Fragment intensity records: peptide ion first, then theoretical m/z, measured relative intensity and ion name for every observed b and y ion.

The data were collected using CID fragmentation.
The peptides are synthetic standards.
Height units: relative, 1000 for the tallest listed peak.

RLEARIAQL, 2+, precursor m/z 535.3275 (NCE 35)
260.160; I=120 <y_2>
270.192; I=80 <b_2>
313.690; I=240 <b_5^2>
331.198; I=80 <y_3>
370.232; I=80 <b_6^2>
399.235; I=480 <b_3>
400.735; I=40 <y_7^2>
405.751; I=200 <b_7^2>
457.277; I=120 <y_8^2>
469.780; I=840 <b_8^2>
470.272; I=1000 <b_4>
671.420; I=600 <y_6>
800.462; I=160 <y_7>
810.494; I=40 <b_7>
913.547; I=280 <y_8>
938.553; I=80 <b_8>

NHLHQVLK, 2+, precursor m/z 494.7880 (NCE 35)
252.109; I=467 <b_2>
260.197; I=133 <y_2>
359.265; I=67 <y_3>
365.193; I=467 <b_3>
421.735; I=133 <b_7^2>
437.767; I=800 <y_7^2>
487.324; I=1000 <y_4>
624.383; I=600 <y_5>
630.311; I=67 <b_5>
729.379; I=267 <b_6>
737.467; I=800 <y_6>
842.463; I=333 <b_7>

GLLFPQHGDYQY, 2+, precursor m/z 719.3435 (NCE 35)
284.197; I=220 <b_3>
310.140; I=50 <y_2>
431.265; I=180 <b_4>
473.203; I=60 <y_3>
504.215; I=50 <y_8^2>
528.318; I=10 <b_5>
564.777; I=60 <b_10^2>
577.749; I=200 <y_9^2>
628.807; I=1000 <b_11^2>
634.291; I=200 <y_10^2>
645.251; I=20 <y_5>
656.377; I=40 <b_6>
782.310; I=40 <y_6>
793.436; I=30 <b_7>
965.484; I=140 <b_9>
1007.422; I=810 <y_8>
1128.547; I=200 <b_10>
1154.490; I=200 <y_9>
1256.606; I=60 <b_11>
1267.574; I=10 <y_10>

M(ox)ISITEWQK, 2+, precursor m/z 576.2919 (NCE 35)
261.127; I=230 <b_2>
275.171; I=20 <y_2>
348.159; I=80 <b_3>
461.243; I=120 <b_4>
502.774; I=10 <y_8^2>
562.291; I=50 <b_5>
590.293; I=90 <y_4>
691.333; I=380 <b_6>
804.425; I=220 <y_6>
877.412; I=20 <b_7>
891.457; I=1000 <y_7>
1004.541; I=30 <y_8>
1005.471; I=50 <b_8>

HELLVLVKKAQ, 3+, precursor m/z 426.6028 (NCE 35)
147.076; I=160 <y_1>
218.114; I=40 <y_2>
237.655; I=40 <y_4^2>
267.109; I=160 <b_2>
287.190; I=270 <y_5^2>
296.676; I=40 <b_5^2>
343.732; I=490 <y_6^2>
346.208; I=230 <y_3>
353.218; I=100 <b_6^2>
380.193; I=120 <b_3>
393.266; I=130 <y_7^2>
402.753; I=30 <b_7^2>
449.808; I=80 <y_8^2>
466.800; I=20 <b_8^2>
474.303; I=710 <y_4>
493.277; I=530 <b_4>
506.350; I=560 <y_9^2>
530.847; I=80 <b_9^2>
566.366; I=290 <b_10^2>
570.871; I=820 <y_10^2>
573.372; I=640 <y_5>
592.345; I=1000 <b_5>
686.456; I=290 <y_6>
705.429; I=600 <b_6>
785.524; I=40 <y_7>
804.498; I=90 <b_7>
932.593; I=20 <b_8>

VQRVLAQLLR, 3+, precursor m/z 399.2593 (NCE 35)
175.119; I=227 <y_1>
192.621; I=23 <b_3^2>
201.147; I=57 <y_3^2>
228.134; I=261 <b_2>
242.156; I=91 <b_4^2>
265.176; I=170 <y_4^2>
288.203; I=523 <y_2>
298.698; I=386 <b_5^2>
300.695; I=205 <y_5^2>
334.216; I=352 <b_6^2>
357.237; I=57 <y_6^2>
384.235; I=523 <b_3>
454.787; I=307 <b_8^2>
483.304; I=148 <b_4>
484.822; I=1000 <y_8^2>
511.329; I=57 <b_9^2>
529.346; I=886 <y_4>
548.851; I=943 <y_9^2>
596.388; I=295 <b_5>
600.383; I=591 <y_5>
667.425; I=250 <b_6>
713.467; I=45 <y_6>
795.484; I=80 <b_7>

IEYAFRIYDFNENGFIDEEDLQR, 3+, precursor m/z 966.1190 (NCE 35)
303.178; I=20 <y_2>
406.197; I=10 <b_3>
416.262; I=50 <y_3>
509.246; I=20 <y_8^2>
531.289; I=110 <y_4>
582.780; I=20 <y_9^2>
586.293; I=20 <b_9^2>
611.291; I=10 <y_10^2>
624.303; I=20 <b_5>
659.827; I=30 <b_10^2>
660.331; I=160 <y_5>
668.312; I=60 <y_11^2>
716.848; I=40 <b_11^2>
732.834; I=40 <y_12^2>
780.404; I=70 <b_6>
781.370; I=190 <b_12^2>
789.374; I=220 <y_6>
838.391; I=110 <b_13^2>
863.389; I=100 <y_14^2>
866.902; I=260 <b_14^2>
893.488; I=120 <b_7>
904.401; I=1000 <y_7>
920.903; I=100 <y_15^2>
940.436; I=410 <b_15^2>
996.978; I=170 <b_16^2>
1002.435; I=50 <y_16^2>
1017.485; I=680 <y_8>
1054.492; I=90 <b_17^2>
1056.551; I=230 <b_8>
1058.977; I=80 <y_17^2>
1119.013; I=70 <b_18^2>
1137.027; I=50 <y_18^2>
1164.553; I=130 <y_9>
1171.578; I=150 <b_9>
1183.534; I=80 <b_19^2>
1210.561; I=50 <y_19^2>
1221.575; I=200 <y_10>
1241.048; I=60 <b_20^2>
1246.080; I=50 <y_20^2>
1297.590; I=50 <b_21^2>
1318.647; I=180 <b_10>
1327.612; I=190 <y_21^2>
1335.618; I=100 <y_11>
1361.619; I=100 <b_22^2>
1392.133; I=20 <y_22^2>
1432.690; I=60 <b_11>
1464.660; I=20 <y_12>
1561.732; I=50 <b_12>
1578.703; I=30 <y_13>
1675.775; I=10 <b_13>
1732.797; I=20 <b_14>

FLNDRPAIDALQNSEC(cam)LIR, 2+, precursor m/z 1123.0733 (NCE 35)
490.230; I=10 <b_4>
561.318; I=100 <y_4>
646.331; I=110 <b_5>
690.360; I=20 <y_5>
777.392; I=30 <y_6>
778.397; I=10 <b_14^2>
814.421; I=10 <b_7>
878.462; I=870 <y_15^2>
891.435; I=50 <y_7>
922.933; I=10 <b_16^2>
927.505; I=60 <b_8>
935.976; I=20 <y_16^2>
979.475; I=10 <b_17^2>
992.997; I=20 <y_17^2>
1019.494; I=40 <y_8>
1042.532; I=890 <b_9>
1113.569; I=60 <b_10>
1132.578; I=30 <y_9>
1203.615; I=1000 <y_10>
1226.653; I=50 <b_11>
1318.642; I=80 <y_11>
1354.711; I=40 <b_12>
1431.726; I=20 <y_12>
1468.754; I=30 <b_13>
1502.763; I=20 <y_13>
1555.786; I=10 <b_14>
1599.816; I=230 <y_14>
1684.829; I=70 <b_15>